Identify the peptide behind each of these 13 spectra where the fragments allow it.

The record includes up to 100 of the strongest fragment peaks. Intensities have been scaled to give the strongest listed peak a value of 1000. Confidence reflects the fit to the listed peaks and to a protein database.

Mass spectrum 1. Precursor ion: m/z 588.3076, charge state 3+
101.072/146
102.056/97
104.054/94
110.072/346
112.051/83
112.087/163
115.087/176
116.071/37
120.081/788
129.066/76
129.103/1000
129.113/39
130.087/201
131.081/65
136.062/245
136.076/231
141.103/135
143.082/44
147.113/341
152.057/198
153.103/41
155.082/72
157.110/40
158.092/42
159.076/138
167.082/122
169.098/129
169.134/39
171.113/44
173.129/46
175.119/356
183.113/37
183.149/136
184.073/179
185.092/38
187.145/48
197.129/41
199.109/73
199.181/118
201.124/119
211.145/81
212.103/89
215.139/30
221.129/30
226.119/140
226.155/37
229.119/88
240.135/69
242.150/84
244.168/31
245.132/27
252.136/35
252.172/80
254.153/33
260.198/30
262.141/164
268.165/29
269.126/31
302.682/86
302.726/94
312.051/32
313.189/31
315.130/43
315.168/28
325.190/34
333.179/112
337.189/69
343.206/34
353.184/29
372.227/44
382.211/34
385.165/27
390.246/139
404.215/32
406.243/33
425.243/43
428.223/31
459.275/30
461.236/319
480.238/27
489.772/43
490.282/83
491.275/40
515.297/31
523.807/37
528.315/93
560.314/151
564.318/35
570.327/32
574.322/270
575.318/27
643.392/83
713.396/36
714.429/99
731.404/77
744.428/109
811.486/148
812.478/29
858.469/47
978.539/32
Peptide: KSAAGLLS[Phospho]PNGLLGAADK
Match probability: 99%
Other possibilities: none found
Modifications: phosphorylation on S8 | Elemental formula: C73H128N21O27P | Calculated mass: 1761.9026 Da | Bond coverage: 9 of 17 | Taxon: Neurospora crassa
Peak labels: 129.103 y1-H2O, 130.087 y1-NH3, 147.113 y1, 199.109 b2-NH3, 262.141 y2, 315.168 y3-H2O, 333.179 y3, 404.215 y4, 461.236 y5, 489.772 b11-H3PO4²⁺, 528.315 b6, 574.322 y6, 744.428 y8, 858.469 y9, 978.539 b11-H3PO4

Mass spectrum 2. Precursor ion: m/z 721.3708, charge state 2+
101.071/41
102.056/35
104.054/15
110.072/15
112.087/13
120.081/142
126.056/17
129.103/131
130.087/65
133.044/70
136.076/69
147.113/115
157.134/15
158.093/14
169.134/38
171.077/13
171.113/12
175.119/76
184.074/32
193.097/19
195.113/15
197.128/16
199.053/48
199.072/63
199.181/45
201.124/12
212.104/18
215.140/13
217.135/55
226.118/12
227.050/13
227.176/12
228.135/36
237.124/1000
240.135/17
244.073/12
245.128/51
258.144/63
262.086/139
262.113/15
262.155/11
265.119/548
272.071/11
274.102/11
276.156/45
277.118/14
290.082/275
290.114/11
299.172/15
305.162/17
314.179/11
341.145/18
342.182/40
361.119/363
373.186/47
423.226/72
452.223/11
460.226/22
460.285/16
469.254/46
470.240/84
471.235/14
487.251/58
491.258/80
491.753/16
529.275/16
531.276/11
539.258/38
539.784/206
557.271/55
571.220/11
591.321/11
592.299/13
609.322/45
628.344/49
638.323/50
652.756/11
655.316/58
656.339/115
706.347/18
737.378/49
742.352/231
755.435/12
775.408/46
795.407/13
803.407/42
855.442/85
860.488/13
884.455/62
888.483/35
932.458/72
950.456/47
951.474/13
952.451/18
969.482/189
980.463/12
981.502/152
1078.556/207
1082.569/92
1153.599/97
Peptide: TYVPPFQSVFEK
Match probability: 99%
Other possibilities: none found
Modifications: none | Elemental formula: C70H100N14O19 | Calculated mass: 1440.7289 Da | Bond coverage: 9 of 11 | Taxon: Neurospora crassa
Peak labels: 101.071 imm Q, 102.056 imm E, 120.081 imm F, 129.103 y1-H2O, 130.087 y1-NH3, 136.076 imm Y, 147.113 y1, 169.134 internal VP-CO, 195.113 internal PP, 197.128 internal VP, 217.135 internal PF-CO, 237.124 a2, 245.128 internal PF, 258.144 y2-H2O, 265.119 b2, 276.156 y2, 277.118 internal FE, 342.182 internal PPF, 373.186 internal PFQ, 423.226 y3, 470.240 internal PPFQ, 491.258 y8²⁺, 531.276 y9-NH3²⁺, 539.784 y9²⁺, 557.271 internal PPFQS, 591.321 y5-H2O, 592.299 y5-NH3, 609.322 y5, 656.339 internal PPFQSV, 737.378 y6, 884.455 y7, 981.502 y8, 1078.556 y9

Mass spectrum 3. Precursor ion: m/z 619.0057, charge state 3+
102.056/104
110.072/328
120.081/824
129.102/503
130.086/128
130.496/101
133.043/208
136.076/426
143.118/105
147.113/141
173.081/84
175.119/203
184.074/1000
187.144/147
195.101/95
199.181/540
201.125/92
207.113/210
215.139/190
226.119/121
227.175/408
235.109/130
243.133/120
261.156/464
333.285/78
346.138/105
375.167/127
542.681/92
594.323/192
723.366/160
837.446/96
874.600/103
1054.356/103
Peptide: LLLSFATC[Carbamidomethyl]ILESFVNK
Match probability: 90%
Other possibilities: none found
Modifications: carbamidomethylation on C8 | Elemental formula: C86H139N19O24S | Calculated mass: 1853.9961 Da | Bond coverage: 5 of 15 | Taxon: Neurospora crassa
Peak labels: 102.056 imm E, 120.081 imm F, 129.102 y1-H2O, 130.086 y1-NH3, 133.043 imm C(cam), 147.113 y1, 199.181 a2, 227.175 b2, 261.156 y2, 375.167 internal TC[Carbamidomethyl]I, 594.323 y5, 723.366 y6

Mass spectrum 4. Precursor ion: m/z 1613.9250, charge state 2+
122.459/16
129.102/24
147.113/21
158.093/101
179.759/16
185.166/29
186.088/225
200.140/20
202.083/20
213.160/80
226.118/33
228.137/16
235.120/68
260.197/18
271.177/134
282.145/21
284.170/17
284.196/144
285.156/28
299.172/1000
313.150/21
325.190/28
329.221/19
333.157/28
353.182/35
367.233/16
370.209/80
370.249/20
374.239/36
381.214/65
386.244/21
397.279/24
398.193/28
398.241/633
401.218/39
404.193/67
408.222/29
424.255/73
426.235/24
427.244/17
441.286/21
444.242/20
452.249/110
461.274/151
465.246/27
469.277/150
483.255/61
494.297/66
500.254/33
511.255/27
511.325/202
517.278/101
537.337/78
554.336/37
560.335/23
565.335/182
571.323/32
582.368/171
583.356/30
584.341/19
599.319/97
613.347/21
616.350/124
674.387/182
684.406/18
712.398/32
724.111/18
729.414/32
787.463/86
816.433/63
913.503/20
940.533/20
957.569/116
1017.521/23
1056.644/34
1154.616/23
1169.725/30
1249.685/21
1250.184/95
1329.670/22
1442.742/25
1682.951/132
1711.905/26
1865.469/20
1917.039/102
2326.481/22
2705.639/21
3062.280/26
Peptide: NAIVIAFPGASLGVPHPETSVLVGLLGGVSNIK
Match probability: 90%
Other possibilities: none found
Modifications: none | Elemental formula: C148H244N38O42 | Calculated mass: 3225.8125 Da | Bond coverage: 17 of 32 | Taxon: Neurospora crassa
Peak labels: 129.102 y1-H2O, 147.113 y1, 158.093 a2, 185.166 internal IV-CO, 186.088 b2, 202.083 internal SN, 213.160 internal IV, 226.118 internal PGA, 235.120 internal PH, 260.197 y2, 271.177 a3, 282.145 b3-NH3, 284.196 internal AIV, 299.172 b3, 313.150 internal PGAS, 367.233 internal LGVP, 374.239 y3, 381.214 b4-NH3, 397.279 internal AIVI, 398.241 b4, 426.235 internal PGASL, 444.242 y4-NH3, 461.274 y4, 483.255 internal PGASLG, 494.297 b5-NH3, 511.325 b5, 560.335 y5, 565.335 b6-NH3, 582.368 b6, 674.387 y7, 712.398 b7-NH3, 787.463 y8, 940.533 y10-NH3, 957.569 y10, 1056.644 y11, 1169.725 y12, 1249.685 y26²⁺, 1682.951 y17

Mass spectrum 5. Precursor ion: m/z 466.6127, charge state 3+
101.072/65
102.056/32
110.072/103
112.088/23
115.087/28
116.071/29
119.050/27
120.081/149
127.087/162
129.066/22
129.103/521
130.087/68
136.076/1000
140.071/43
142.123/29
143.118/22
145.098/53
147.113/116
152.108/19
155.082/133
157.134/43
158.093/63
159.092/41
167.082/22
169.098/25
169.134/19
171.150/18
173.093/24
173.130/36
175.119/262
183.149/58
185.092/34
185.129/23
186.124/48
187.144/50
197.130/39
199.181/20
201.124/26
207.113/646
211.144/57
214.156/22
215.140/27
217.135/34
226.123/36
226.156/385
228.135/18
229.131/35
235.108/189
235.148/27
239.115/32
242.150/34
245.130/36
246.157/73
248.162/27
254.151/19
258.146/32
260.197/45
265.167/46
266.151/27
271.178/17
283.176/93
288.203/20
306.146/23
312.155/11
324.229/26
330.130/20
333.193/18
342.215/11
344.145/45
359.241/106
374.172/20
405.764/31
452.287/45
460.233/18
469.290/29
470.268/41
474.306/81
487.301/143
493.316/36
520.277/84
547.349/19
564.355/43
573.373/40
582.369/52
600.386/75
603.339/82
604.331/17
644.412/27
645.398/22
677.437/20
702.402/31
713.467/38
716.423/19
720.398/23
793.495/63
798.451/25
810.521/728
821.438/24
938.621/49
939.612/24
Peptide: AYAGPKPLLQIAR
Match probability: 99%
Other possibilities: none found
Modifications: none | Elemental formula: C65H108N18O16 | Calculated mass: 1396.8191 Da | Bond coverage: 10 of 12 | Taxon: Neurospora crassa
Peak labels: 101.072 imm Q, 112.088 imm R-NH3, 127.087 internal GP-CO, 129.066 internal AG, 136.076 imm Y, 155.082 internal GP, 157.134 internal IA-CO, 158.093 y1-NH3, 175.119 y1, 183.149 internal PL-CO, 185.129 internal IA, 207.113 a2, 211.144 internal PL, 214.156 internal LQ-CO, 226.156 internal PK, 229.131 y2-NH3, 235.108 b2, 242.150 internal LQ, 246.157 y2, 283.176 internal GPK, 306.146 b3, 324.229 internal PLL, 342.215 y3-NH3, 359.241 y3, 405.764 y7²⁺, 452.287 internal PLLQ, 469.290 y4-H2O, 470.268 y4-NH3, 487.301 y4, 582.369 y11²⁺, 600.386 y5, 677.437 internal PKPLLQ, 713.467 y6, 793.495 y7-NH3, 798.451 b8, 810.521 y7, 938.621 y8

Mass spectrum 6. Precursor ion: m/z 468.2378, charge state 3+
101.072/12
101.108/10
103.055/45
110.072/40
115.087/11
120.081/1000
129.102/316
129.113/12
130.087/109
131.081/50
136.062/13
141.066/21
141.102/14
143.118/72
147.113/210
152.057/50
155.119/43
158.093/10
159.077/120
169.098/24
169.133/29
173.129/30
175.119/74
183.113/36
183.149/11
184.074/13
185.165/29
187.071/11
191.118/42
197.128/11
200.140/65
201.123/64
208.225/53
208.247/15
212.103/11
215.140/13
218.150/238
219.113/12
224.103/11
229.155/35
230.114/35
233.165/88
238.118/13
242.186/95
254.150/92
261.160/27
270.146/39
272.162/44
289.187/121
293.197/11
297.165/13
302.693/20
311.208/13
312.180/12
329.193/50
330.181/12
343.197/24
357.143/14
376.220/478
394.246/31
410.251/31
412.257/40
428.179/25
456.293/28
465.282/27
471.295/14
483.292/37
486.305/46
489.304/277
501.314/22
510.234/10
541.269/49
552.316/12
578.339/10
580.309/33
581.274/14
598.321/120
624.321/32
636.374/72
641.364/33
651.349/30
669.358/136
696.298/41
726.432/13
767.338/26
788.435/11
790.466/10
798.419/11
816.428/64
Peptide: KIS[Phospho]TADAFISAAK
Match probability: 75%
Other possibilities: KIST[Phospho]ADAFISAAK 25%
Taxon: Neurospora crassa
Peak labels (first sequence): 101.108 a1, 120.081 imm F, 129.102 y1-H2O, 130.087 y1-NH3, 131.081 internal SA-CO, 141.066 internal SA-H2O, 147.113 y1, 159.077 internal SA, 187.071 internal AD, 191.118 internal AF-CO, 200.140 y2-H2O, 201.123 y2-NH3, 212.103 internal SAA-H2O, 218.150 y2, 219.113 internal AF, 230.114 internal SAA, 233.165 internal FI-CO, 242.186 b2, 261.160 internal FI, 272.162 y3-NH3, 289.187 y3, 311.208 b3-H3PO4, 343.197 internal ISAA, 376.220 y4, 412.257 b4-H3PO4, 471.295 y5-H2O, 483.292 b5-H3PO4, 489.304 y5, 510.234 b4, 581.274 b5, 598.321 b6-H3PO4, 636.374 y6, 669.358 b7-H3PO4, 696.298 b6, 767.338 b7, 816.428 b8-H3PO4

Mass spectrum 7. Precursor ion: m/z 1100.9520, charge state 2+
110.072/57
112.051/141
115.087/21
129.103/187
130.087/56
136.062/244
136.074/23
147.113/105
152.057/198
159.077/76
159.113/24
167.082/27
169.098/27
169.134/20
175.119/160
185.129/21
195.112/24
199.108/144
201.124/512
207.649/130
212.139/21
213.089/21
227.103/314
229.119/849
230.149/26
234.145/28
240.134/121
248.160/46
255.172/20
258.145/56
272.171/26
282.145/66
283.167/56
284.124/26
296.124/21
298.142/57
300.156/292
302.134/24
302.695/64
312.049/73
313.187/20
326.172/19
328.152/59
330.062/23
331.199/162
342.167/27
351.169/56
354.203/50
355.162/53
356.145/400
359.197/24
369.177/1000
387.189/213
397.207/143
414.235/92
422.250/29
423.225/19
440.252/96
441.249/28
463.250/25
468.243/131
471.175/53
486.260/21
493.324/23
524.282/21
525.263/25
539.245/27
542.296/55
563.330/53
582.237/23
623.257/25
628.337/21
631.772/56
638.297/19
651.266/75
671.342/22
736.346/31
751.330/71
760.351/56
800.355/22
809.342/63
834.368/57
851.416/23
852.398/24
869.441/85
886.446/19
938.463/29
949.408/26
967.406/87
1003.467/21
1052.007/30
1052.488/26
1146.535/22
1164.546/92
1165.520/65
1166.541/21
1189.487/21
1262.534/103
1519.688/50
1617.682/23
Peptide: DLASVPEEPES[Phospho]PTEQT[Phospho]PSK
Match probability: 99%
Other possibilities: none found
Modifications: phosphorylation on S11 and phosphorylation on T16 | Elemental formula: C86H139N21O42P2 | Calculated mass: 2199.8862 Da | Bond coverage: 8 of 18 | Taxon: Neurospora crassa
Peak labels: 129.103 y1-H2O, 130.087 y1-NH3, 147.113 y1, 159.077 internal AS, 185.129 internal LA, 199.108 internal PT, 201.124 a2, 227.103 internal PE, 229.119 b2, 234.145 y2, 240.134 internal ASV-H2O, 258.145 internal ASV, 282.145 b3-H2O, 300.156 b3, 313.187 y3-H2O, 326.172 internal VPE, 328.152 internal PTE, 331.199 y3, 356.145 internal PEE, 369.177 b4-H2O, 387.189 b4, 414.235 y4-H3PO4, 468.243 b5-H2O, 486.260 b5, 542.296 y5-H3PO4, 631.772 y11-H3PO4²⁺, 671.342 y6-H3PO4, 809.342 y14-H3PO4²⁺, 869.441 y8-H3PO4, 949.408 y8-H2O, 967.406 y8, 1262.534 y11-H3PO4, 1617.682 y14-H3PO4

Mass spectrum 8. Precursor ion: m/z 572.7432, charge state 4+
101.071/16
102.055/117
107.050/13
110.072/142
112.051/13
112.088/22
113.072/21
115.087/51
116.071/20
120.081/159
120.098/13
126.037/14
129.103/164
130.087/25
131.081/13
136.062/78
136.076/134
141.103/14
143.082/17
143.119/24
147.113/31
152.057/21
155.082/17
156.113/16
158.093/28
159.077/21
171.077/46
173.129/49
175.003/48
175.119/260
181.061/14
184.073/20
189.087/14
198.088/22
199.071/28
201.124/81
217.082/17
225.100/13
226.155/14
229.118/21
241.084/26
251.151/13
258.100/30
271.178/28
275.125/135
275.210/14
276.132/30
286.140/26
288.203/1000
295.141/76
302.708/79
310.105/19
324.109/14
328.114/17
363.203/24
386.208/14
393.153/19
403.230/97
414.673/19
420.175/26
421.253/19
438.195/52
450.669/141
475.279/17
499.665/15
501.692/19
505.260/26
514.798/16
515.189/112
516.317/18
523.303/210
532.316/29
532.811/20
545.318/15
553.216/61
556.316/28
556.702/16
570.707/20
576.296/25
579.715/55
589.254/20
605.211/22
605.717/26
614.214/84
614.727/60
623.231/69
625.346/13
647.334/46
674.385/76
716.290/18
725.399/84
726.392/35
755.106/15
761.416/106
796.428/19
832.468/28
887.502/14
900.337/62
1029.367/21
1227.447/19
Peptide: HHYDYS[Phospho]DEESLASTGIDIR
Match probability: 99%
Other possibilities: none found
Modifications: phosphorylation on S6 | Elemental formula: C94H139N26O39P | Calculated mass: 2286.9430 Da | Bond coverage: 10 of 18 | Taxon: Neurospora crassa
Peak labels: 102.055 imm E, 110.072 imm H, 112.088 imm R-NH3, 131.081 internal AS-CO, 136.076 imm Y, 158.093 y1-NH3, 159.077 internal AS, 171.077 internal ST-H2O, 173.129 internal SL-CO, 175.119 y1, 189.087 internal ST, 199.071 internal ES-H2O, 201.124 internal SL, 217.082 internal ES, 229.118 internal ID, 271.178 y2-NH3, 275.125 b2, 286.140 internal GID, 288.203 y2, 386.208 y3-NH3, 393.153 b6-H3PO4²⁺, 403.230 y3, 420.175 b3-H2O, 438.195 b3, 450.669 b7-H3PO4²⁺, 515.189 b8-H3PO4²⁺, 516.317 y4, 553.216 b4, 556.316 y5-NH3, 579.715 b9-H3PO4²⁺, 623.231 b10-H3PO4²⁺, 674.385 y6, 716.290 b5, 761.416 y7, 900.337 b7-H3PO4, 1029.367 b8-H3PO4

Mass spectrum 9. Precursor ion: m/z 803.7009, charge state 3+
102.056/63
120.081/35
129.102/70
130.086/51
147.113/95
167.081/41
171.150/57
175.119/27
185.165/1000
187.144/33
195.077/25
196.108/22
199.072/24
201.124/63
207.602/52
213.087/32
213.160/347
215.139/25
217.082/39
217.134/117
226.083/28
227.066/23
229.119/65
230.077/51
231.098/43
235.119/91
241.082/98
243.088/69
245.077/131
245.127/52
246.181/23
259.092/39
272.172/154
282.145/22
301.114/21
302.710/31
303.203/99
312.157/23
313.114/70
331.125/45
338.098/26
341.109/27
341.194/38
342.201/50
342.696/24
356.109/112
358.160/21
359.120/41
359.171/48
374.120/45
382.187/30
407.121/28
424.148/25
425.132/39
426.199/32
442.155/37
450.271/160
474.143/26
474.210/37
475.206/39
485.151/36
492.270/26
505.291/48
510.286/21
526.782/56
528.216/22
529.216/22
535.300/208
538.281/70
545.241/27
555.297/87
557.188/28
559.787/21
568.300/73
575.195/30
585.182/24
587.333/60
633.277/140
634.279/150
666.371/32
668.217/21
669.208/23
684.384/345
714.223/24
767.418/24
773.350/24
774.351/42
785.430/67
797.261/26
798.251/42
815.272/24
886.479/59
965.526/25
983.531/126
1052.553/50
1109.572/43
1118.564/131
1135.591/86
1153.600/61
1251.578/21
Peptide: LVEEDENDTITS[Phospho]PTTPHFGVK
Match probability: 99%
Other possibilities: none found
Modifications: phosphorylation on S12 | Elemental formula: C101H158N25O41P | Calculated mass: 2408.0785 Da | Bond coverage: 12 of 20 | Taxon: Neurospora crassa
Peak labels: 102.056 imm E, 120.081 imm F, 129.102 y1-H2O, 130.086 y1-NH3, 147.113 y1, 185.165 a2, 187.144 internal TI-CO, 199.072 internal DT-H2O, 201.124 internal VE-CO, 213.160 b2, 215.139 internal TI, 217.082 internal DT, 227.066 internal ED-H2O, 229.119 internal VE, 230.077 internal ND, 231.098 internal EE-CO, 235.119 internal PH, 241.082 internal EE-H2O, 245.077 internal ED, 246.181 y2, 259.092 internal EE, 303.203 y3, 313.114 internal NDT-H2O, 331.125 internal NDT, 341.109 internal DEN-H2O, 342.201 b3, 342.696 y6²⁺, 356.109 internal EED-H2O, 358.160 internal VEE, 359.120 internal DEN, 374.120 internal EED, 382.187 internal PHF, 450.271 y4, 492.270 y9²⁺, 526.782 y10-H3PO4²⁺, 538.281 internal PHFGV, 587.333 y5, 684.384 y6, 767.418 y7-H2O, 785.430 y7, 886.479 y8, 965.526 y9-H2O, 983.531 y9, 1052.553 y10-H3PO4, 1153.600 y11-H3PO4, 1251.578 y11

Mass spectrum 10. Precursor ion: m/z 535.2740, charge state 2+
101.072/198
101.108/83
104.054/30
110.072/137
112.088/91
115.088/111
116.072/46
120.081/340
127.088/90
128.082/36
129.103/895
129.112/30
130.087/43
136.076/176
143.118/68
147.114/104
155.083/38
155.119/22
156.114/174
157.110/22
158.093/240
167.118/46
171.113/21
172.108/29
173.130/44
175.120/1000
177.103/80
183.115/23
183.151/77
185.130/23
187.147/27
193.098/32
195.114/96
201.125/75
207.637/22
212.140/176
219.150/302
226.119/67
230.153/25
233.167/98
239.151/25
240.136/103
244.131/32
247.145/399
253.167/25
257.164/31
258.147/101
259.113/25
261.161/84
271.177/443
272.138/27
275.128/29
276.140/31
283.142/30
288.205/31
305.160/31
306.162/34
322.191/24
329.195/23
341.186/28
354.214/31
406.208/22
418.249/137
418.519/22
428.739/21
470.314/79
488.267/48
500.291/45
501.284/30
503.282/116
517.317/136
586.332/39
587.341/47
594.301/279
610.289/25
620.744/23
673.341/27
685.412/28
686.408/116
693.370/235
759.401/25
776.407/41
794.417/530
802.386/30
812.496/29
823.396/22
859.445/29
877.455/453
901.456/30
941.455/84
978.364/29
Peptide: KM[Oxidation]TVGNTFR
Match probability: 99%
Other possibilities: none found
Modifications: oxidation on M2 | Elemental formula: C45H76N14O14S | Calculated mass: 1068.5386 Da | Bond coverage: 6 of 8 | Taxon: Neurospora crassa
Peak labels: 101.108 a1, 104.054 imm M, 112.088 imm R-NH3, 120.081 imm F, 157.110 y1-H2O, 158.093 y1-NH3, 175.120 y1, 212.140 b2-CH4SO, 240.136 internal TVG-H2O, 258.147 internal TVG, 259.113 b2-NH3, 276.140 b2, 305.160 y2-NH3, 322.191 y2, 406.208 y3-NH3, 503.282 precursor-CH4SO²⁺, 594.301 y5, 693.370 y6, 776.407 y7-H2O, 794.417 y7, 877.455 y8-CH4SO, 941.455 y8

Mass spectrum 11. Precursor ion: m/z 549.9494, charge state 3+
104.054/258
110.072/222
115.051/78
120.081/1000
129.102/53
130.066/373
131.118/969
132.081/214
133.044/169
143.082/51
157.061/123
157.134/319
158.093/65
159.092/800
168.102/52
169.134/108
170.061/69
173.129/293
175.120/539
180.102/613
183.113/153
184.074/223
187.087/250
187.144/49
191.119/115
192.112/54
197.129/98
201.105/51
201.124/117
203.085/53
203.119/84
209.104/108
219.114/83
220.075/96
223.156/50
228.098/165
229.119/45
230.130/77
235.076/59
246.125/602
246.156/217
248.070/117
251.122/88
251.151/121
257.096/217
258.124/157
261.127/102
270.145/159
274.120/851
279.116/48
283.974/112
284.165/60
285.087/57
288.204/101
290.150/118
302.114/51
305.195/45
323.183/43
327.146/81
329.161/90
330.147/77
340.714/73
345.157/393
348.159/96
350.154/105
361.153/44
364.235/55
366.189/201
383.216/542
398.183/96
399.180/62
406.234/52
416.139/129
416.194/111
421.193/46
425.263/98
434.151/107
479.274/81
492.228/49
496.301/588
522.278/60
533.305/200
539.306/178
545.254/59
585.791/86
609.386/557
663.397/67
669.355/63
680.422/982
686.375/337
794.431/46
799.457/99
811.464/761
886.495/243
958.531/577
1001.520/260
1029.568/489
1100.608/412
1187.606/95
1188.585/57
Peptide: LM[Oxidation]SLWDSLFNHLR
Match probability: 99%
Other possibilities: none found
Modifications: oxidation on M2 | Elemental formula: C75H114N20O20S | Calculated mass: 1646.8239 Da | Bond coverage: 11 of 12 | Taxon: Neurospora crassa
Peak labels: 104.054 imm M, 110.072 imm H, 120.081 imm F, 158.093 y1-NH3, 159.092 imm W, 175.120 y1, 197.129 b2-CH4SO, 261.127 b2, 288.204 y2, 330.147 b3-H2O, 348.159 b3, 399.180 internal FNH, 425.263 y3, 522.278 y4-NH3, 539.306 y4, 585.791 y9-NH3²⁺, 669.355 y5-NH3, 686.375 y5, 799.457 y6, 886.495 y7, 1001.520 y8, 1187.606 y9
Probably co-isolated: LC[Carbamidomethyl]SWAAFMALLHAR, charge 3, m/z 549.61; its peaks: 246.156 y2, 361.153 b3, 383.216 y3, 496.301 y4, 609.386 y5, 680.422 y6, 811.464 y7, 958.531 y8, 1029.568 y9, 1100.608 y10

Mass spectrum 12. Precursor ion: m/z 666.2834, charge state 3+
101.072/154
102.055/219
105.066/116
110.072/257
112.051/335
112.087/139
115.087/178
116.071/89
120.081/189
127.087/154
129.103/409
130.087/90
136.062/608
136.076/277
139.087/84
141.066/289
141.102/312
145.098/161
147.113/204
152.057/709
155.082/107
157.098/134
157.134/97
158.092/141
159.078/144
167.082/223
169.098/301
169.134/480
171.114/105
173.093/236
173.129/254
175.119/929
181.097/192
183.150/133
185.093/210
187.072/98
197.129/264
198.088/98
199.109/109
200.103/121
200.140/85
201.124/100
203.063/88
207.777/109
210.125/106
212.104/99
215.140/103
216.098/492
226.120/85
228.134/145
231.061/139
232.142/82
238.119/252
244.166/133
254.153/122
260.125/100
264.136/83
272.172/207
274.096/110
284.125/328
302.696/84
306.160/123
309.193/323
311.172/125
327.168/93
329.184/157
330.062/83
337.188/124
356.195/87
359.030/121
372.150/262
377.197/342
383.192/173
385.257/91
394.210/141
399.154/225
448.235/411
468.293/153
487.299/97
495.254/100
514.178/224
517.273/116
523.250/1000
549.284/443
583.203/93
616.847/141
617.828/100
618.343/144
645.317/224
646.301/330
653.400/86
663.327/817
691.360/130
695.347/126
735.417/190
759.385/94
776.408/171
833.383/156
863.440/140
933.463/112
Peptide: GT[Phospho]PVGEPADDDSLNTAAMR
Match probability: 98%
Other possibilities: none found
Modifications: phosphorylation on T2 | Elemental formula: C77H126N23O35PS | Calculated mass: 1995.8245 Da | Bond coverage: 8 of 18 | Taxon: Neurospora crassa
Peak labels: 102.055 imm E, 112.087 imm R-NH3, 141.066 b2-H3PO4, 158.092 y1-NH3, 175.119 y1, 238.119 b3-H3PO4, 284.125 internal GEP, 306.160 y2, 311.172 internal LNT-H2O, 329.184 internal LNT, 337.188 b4-H3PO4, 377.197 y3, 383.192 internal PVGE, 394.210 b5-H3PO4, 399.154 internal PADD, 448.235 y4, 514.178 internal PADDD, 523.250 b6-H3PO4, 549.284 y5, 645.317 y6-H2O, 646.301 y6-NH3, 663.327 y6, 759.385 y7-NH3, 776.408 y7, 863.440 y8

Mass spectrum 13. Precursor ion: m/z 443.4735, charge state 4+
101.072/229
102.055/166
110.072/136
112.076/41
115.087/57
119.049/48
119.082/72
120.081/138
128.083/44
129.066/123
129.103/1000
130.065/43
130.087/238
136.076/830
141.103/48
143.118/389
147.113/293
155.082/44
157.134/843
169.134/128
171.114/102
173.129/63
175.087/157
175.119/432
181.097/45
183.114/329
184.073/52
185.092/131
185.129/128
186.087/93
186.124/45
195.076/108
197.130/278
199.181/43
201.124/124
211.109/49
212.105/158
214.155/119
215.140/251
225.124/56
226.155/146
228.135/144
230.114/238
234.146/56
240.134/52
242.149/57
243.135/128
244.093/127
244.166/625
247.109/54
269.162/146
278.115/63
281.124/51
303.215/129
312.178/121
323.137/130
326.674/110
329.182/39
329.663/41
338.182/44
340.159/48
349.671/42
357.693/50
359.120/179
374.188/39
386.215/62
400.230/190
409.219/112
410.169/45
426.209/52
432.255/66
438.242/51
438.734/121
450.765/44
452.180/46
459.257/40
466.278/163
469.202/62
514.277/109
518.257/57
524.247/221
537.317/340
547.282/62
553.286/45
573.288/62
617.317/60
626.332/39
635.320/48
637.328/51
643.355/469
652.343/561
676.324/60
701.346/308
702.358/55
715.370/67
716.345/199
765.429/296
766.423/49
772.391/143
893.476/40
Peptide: NNKEYQTQIDAYRK
Match probability: 99%
Other possibilities: none found
Modifications: none | Elemental formula: C76H119N23O26 | Calculated mass: 1769.8697 Da | Bond coverage: 7 of 13 | Taxon: Neurospora crassa
Peak labels: 101.072 imm Q, 102.055 imm E, 129.103 y1-H2O, 130.087 y1-NH3, 136.076 imm Y, 147.113 y1, 269.162 y4²⁺, 303.215 y2, 326.674 y5²⁺, 340.159 b3-NH3, 438.242 y7-H2O²⁺, 438.734 y7-NH3²⁺, 466.278 y3, 469.202 b4-NH3, 537.317 y4, 553.286 y9-NH3²⁺, 635.320 y5-NH3, 652.343 y5, 765.429 y6, 893.476 y7

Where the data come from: Organism of origin: Neurospora crassa. Proteolytic enzyme: trypsin. Acquisition was done on Q Exactive.